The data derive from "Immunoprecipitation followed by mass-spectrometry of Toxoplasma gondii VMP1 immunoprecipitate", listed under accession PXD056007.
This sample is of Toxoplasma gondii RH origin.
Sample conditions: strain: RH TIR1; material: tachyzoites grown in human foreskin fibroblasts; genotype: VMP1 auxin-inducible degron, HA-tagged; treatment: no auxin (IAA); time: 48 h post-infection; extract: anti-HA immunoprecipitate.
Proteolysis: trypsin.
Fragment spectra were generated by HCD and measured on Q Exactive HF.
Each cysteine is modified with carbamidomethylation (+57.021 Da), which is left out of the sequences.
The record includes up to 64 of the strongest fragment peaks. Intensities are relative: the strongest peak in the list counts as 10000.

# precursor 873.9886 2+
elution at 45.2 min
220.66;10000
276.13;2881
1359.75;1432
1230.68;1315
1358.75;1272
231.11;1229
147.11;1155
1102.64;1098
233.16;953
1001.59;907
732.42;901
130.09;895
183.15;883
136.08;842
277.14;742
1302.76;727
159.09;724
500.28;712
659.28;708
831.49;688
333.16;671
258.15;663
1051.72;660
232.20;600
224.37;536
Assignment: GAFLGAGATGIVTELIEK (90%)
Chemical formula: C79H131N19O25
Theoretical neutral mass: 1745.9564 Da
Share of listed intensity explained: 40%
Backbone bonds with an ion: 8 of 17
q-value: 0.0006
Interpreted peaks:
220.66;10000 [?]
276.13;2881 [b3]
1359.75;1432 [b15 13C]
1230.68;1315 [y12]
1358.75;1272 [b15]
231.11;1229 [?]
147.11;1155 [y1]
1102.64;1098 [y10]
233.16;953 [?]
1001.59;907 [y9]
732.42;901 [y6]
130.09;895 [y1-17]
183.15;883 [?]
136.08;842 [?]
277.14;742 [?]
1302.76;727 [?]
159.09;724 [?]
500.28;712 [?]
659.28;708 [?]
831.49;688 [y7]
333.16;671 [?]
258.15;663 [y2-18]
1051.72;660 [?]
232.20;600 [?]
224.37;536 [?]